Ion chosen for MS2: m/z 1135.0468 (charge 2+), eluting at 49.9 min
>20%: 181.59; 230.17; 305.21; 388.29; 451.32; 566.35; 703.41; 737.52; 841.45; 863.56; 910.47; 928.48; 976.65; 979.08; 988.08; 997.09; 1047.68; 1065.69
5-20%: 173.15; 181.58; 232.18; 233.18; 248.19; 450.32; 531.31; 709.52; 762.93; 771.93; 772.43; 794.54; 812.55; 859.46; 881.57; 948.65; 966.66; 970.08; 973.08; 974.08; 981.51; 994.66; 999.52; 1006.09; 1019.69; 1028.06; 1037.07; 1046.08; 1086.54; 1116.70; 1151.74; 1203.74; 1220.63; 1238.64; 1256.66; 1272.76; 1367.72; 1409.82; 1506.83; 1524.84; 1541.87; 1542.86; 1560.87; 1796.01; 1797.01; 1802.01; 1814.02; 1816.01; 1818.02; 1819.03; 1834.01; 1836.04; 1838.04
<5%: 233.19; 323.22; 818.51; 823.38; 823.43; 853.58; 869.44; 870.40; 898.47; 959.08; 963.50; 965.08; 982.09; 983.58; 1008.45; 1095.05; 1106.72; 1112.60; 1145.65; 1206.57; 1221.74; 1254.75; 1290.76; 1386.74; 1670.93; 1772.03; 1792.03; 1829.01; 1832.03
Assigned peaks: 451.32 [y1], 305.21 [whole tag], 737.52 [b1], 863.56 [b3-18], 976.65 [b4-18], 566.35 [y2], 1047.68 [b5-18], 703.41 [y3], 1065.69 [b5], 772.43 [y4-98], 794.54 [b2], 994.66 [b4], 709.52 [a1], 881.57 [b3], 966.66 [a4], 853.58 [a3], 870.40 [y4]
Hits:
* (+304.21)-K(+304.21)GSIAS(+79.97)S(+79.97)S(+79.97)HDK(+304.21) [0.80]
* (+304.21)-K(+304.21)GS(+79.97)IAS(+79.97)SS(+79.97)HDK(+304.21) [0.10]
Positional isomers that this scan does not fully resolve.
Protein: CCAAT-box DNA binding protein subunit B (PF3D7_0618000, C6KT20) | Observed mass: 2268.079 Da

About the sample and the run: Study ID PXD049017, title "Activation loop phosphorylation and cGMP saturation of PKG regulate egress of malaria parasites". Source species: Plasmodium falciparum 3D7. Sample conditions: strain: 3D7; material: schizonts; treatment: compound 2 for 2 h then washout for 15 min; extract: phosphopeptides (SMOAC TiO2 and Fe-NTA), high pH reversed-phase fraction; tmt mix: PKG-GFP control, pkg T695A and pkg T695E lines (rapamycin treated), 3 biological x 2 technical replicates; fraction: 4. The enzyme used for digestion was trypsin. Instrument: Orbitrap Eclipse, HCD.